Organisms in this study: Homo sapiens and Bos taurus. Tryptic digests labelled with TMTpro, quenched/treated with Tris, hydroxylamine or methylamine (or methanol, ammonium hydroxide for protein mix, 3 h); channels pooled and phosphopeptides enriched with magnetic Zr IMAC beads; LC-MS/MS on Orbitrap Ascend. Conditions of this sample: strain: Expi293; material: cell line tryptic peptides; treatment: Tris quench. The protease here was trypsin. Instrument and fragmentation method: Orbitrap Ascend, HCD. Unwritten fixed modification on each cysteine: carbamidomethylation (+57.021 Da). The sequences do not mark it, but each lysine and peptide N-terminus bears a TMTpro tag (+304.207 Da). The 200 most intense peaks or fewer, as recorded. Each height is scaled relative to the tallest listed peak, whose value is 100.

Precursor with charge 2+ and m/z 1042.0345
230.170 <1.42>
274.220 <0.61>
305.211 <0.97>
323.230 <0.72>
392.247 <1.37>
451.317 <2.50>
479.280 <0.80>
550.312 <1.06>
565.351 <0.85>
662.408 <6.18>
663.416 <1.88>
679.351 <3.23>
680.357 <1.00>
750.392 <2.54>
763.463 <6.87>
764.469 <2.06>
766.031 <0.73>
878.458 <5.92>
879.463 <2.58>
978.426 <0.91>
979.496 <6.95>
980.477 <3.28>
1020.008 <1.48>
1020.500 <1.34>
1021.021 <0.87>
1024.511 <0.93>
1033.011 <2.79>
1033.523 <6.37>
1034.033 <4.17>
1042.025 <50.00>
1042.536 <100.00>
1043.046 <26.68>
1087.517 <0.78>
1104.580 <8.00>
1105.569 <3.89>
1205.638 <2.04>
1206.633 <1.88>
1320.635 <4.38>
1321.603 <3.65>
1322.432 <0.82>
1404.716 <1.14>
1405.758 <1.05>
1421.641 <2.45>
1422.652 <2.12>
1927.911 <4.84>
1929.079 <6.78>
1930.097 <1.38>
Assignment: SSAEAQTPEDTPNK - 99%
Formula: C75[13C]14H145N19[15N]4O33
Precursor mass error: -8.7 ppm
Bonds covered: 11 of 13
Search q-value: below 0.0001
Measured neutral mass: 2082.054 Da
Ion assignments:
305.211: tag ion
392.247: b1
451.317: y1
479.280: b2
550.312: b3
565.351: y2
662.408: y3
663.416: y3 isotope
679.351: b4
680.357: b4 isotope
750.392: b5
763.463: y4
764.469: y4 isotope
878.458: b6
879.463: b6 isotope
979.496: b7
1033.523: p-NH3^2
1034.033: p-NH3^2 isotope
1104.580: y7
1205.638: y8
1206.633: y8 isotope
1320.635: b10
1404.716: y10
1421.641: b11
1422.652: b11 isotope